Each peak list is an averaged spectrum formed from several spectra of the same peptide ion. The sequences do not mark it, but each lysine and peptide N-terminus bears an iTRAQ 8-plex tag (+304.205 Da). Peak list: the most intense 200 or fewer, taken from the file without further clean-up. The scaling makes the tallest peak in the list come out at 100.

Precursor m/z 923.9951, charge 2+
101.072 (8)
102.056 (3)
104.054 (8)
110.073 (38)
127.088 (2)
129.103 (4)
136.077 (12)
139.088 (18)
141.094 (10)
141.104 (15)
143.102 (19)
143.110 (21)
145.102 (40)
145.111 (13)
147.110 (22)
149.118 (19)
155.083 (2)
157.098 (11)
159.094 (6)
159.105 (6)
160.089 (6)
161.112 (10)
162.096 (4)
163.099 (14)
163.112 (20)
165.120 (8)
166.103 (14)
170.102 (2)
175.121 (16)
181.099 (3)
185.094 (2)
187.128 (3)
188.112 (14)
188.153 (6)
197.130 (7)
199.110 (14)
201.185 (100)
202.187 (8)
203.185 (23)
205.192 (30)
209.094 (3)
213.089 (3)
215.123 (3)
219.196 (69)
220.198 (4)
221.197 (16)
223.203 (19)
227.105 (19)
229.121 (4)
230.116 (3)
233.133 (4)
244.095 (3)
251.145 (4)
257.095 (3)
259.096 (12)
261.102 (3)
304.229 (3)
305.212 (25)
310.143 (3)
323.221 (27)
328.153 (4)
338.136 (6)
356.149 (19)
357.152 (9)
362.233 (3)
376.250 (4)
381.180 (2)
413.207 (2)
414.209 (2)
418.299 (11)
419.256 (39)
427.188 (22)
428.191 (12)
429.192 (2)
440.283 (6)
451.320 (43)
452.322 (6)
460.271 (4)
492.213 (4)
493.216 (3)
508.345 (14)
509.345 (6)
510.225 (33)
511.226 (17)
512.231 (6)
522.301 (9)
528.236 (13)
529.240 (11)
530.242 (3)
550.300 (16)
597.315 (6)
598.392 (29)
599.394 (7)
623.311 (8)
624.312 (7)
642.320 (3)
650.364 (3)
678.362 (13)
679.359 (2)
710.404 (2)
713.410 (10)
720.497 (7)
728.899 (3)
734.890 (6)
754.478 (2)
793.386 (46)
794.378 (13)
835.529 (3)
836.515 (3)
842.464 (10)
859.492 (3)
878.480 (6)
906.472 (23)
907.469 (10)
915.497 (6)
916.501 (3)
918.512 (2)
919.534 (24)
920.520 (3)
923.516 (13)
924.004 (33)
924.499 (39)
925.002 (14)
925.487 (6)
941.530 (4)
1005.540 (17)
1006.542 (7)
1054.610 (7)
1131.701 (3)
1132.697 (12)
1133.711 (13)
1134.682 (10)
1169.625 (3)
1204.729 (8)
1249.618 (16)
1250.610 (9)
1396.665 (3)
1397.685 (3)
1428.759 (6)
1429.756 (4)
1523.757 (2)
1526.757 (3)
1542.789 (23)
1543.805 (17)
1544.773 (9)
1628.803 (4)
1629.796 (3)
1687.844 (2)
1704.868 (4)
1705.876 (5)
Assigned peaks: 451.32 -> y1+ +K; 598.39 -> y2+ +F; 713.41 -> y3+ +D; 842.46 -> y4+ +E; 941.53 -> y5+ +V; 1054.61 -> y6+ +L; 1169.63 -> y7+ +D; 1428.76 -> y9+ +MQ; 419.26 -> b1+ +N; 550.30 -> b2+ +M; 678.36 -> b3+ +Q; 793.39 -> b4+ +D; 906.47 -> b5+ +L; 1005.54 -> b6+ +V; 1249.62 -> b8+ +ED; 1396.67 -> b9+ +F; 522.30 -> a2+; 650.36 -> a3+; 878.48 -> a5+; 915.50 -> parent-NH3++; 924.00 -> parent++; 101.07 -> immonium Q; 102.06 -> immonium E; 104.05 -> immonium M; 305.21 -> intact tag; 452.32 -> y1+ isotope; 599.39 -> y2+ isotope; 679.36 -> b3+ isotope; 794.38 -> b4+ isotope; 907.47 -> b5+ isotope; 924.50 -> parent++ isotope; 925.00 -> parent++ 2nd isotope; 1006.54 -> b6+ isotope; 1250.61 -> b8+ isotope; 1397.69 -> b9+ isotope; 1429.76 -> y9+ isotope
Peptide call: NMQDLVEDFK (firm, 99%)
Elemental formula: C67[13C]14H131N19[15N]2O25S
Monoisotopic mass: 1845.9756 Da
Share of listed intensity explained: 29%
Bond coverage: 9 of 9

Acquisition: The analysed material came from Escherichia coli. Fragment ions were generated by HCD.